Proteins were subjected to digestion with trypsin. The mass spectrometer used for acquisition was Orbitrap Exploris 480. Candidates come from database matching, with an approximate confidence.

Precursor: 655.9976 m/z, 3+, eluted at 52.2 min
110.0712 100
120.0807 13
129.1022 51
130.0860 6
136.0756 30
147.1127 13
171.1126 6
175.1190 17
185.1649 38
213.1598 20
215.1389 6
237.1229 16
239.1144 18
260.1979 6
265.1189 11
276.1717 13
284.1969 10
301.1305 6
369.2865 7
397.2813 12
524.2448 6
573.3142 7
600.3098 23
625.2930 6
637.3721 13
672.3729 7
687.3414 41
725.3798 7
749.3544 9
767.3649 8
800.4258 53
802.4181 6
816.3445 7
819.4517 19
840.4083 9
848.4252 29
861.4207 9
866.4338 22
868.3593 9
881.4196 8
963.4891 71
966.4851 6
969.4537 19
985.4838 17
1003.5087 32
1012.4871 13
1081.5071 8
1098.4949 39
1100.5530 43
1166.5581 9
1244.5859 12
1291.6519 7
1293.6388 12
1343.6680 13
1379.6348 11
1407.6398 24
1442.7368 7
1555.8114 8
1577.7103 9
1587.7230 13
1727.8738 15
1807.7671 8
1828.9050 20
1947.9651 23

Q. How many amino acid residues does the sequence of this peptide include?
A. 18 residues.

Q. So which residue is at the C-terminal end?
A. Arginine [R].

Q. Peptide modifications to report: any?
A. No, nothing to report.

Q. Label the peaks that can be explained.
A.
ion	m/z
y1 +R	175.1190
y5	600.3098
y6 +S	687.3414
y7 +L	800.4258
y8 +Y	963.4891
y9 +H	1100.5530
y12 +GSV	1343.6680
y13 +V	1442.7368
y14 +I	1555.8114
y16 +GD	1727.8738
y17 +T	1828.9050
b2 +HT	239.1144
b5 +GDI	524.2448
b8 +VGS	767.3649
b9 +V	866.4338
b10 +H	1003.5087
b11 +Y	1166.5581
b8-18	749.3544
b9-18	848.4252
b10-18	985.4838
int. IV-28	185.1649
int. IV	213.1598
int. HY	301.1305
imm H	110.0712
imm Y	136.0756

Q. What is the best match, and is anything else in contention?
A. HTGDIVGSVHYLSPEQAR
Estimated confidence: 99%
Alternative assignments: n/a